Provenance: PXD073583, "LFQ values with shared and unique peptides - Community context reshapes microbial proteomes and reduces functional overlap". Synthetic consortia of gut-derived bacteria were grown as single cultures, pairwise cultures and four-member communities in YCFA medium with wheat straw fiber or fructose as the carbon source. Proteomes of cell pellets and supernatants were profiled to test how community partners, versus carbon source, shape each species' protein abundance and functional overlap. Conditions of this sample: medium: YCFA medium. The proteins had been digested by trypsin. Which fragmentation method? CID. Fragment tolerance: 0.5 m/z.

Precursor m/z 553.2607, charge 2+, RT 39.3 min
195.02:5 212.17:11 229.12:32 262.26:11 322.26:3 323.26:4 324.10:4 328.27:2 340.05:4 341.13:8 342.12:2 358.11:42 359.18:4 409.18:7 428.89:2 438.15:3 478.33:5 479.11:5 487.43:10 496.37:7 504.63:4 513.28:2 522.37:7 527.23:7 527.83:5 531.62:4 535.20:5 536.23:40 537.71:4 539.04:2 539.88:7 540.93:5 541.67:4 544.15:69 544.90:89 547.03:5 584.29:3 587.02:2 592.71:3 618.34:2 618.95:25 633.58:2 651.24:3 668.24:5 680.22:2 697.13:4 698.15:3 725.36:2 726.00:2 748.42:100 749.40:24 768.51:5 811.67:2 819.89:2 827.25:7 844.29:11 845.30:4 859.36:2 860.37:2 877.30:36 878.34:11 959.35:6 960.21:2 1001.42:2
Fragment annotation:
ion	m/z
y2	262.26
y3	409.18
y4	522.37
y5	651.24
y6	748.42
y7	877.30
b2	229.12
b3	358.11
b5	584.29
b7	844.29
b8	959.35
y7-H2O	859.36
y8-H2O 2+	487.43
b2-NH3	212.17
b3-H2O	340.05
b3-NH3	341.13
b4-NH3	438.15
b6-NH3	680.22
b7-NH3	827.25
parent-H2O 2+	544.15
b3 iso1	359.18
y6 iso1	749.40
b7 iso1	845.30
y7 iso1	878.34
b8 iso1	960.21
Ranked matches:
- NNEPELFDK, confident, 99%
Mods: none; Molecular formula: C48H72N12O18; Monoisotopic mass: 1104.5088 Da; Error: -1.7 ppm; Intensity explained: 59%; Source protein: Xylulose kinase (xylB, A0A1M5ZXK1); Protein positions: 140-148; Precursor neutral mass: 1104.507 Da